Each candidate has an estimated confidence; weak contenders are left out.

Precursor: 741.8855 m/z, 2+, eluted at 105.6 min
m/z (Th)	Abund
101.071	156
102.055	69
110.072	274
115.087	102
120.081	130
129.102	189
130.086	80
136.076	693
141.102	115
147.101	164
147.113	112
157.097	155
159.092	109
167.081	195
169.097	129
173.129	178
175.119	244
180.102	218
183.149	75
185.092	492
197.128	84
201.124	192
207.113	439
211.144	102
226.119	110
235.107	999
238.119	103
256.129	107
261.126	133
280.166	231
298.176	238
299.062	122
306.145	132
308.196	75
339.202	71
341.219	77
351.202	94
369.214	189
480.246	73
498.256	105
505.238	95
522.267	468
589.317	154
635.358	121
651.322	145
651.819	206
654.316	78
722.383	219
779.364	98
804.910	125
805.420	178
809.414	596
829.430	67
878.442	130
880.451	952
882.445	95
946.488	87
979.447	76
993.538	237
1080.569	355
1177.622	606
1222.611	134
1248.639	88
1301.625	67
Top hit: YAAPSIASSLPSYR [99%]
Molecular formula: C67H103N17O21 | Monoisotopic mass: 1481.7514 Da | Intensity explained: 67% | Backbone bonds with an ion: 9 of 13 | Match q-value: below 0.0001 | Source protein: Uncharacterized protein (CHLRE_03g153700v5, A0A2K3DVV8) | Species: Chlamydomonas reinhardtii | Observed mass: 1481.756 Da | Order not fixed by the main ion series: Y1-A2, S9-L10, P11-Y13
Peak assignments: 175.12 y1 | 522.27 y4 | 722.38 y6 | 809.41 y7 | 880.45 y8 | 993.54 y9 | 1080.57 y10 | 1177.62 y11 | 589.32 y11(2+) | 235.11 b2 | 306.15 b3 | 505.24 y4-NH3 | 207.11 a2 | 141.10 internal AP-CO | 157.10 internal PS-CO | 167.08 internal PS-H2O | 169.10 internal AP | 173.13 internal SI-CO | 183.15 internal LP-CO | 185.09 internal PS | 201.12 internal SI | 211.14 internal LP | 238.12 internal APS-H2O | 256.13 internal APS | 280.17 internal PSI-H2O | 298.18 internal PSI | 369.21 internal APSI | 136.08 Y immonium

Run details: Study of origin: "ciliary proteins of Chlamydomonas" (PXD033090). Sample source (organism): Chlamydomonas reinhardtii. Experimental condition: strain: 21gr (CC-1690, mt+); genotype: wild type; material: cilia. Digested with trypsin. Tandem mass spectra were obtained on Q Exactive HF by means of HCD fragmentation.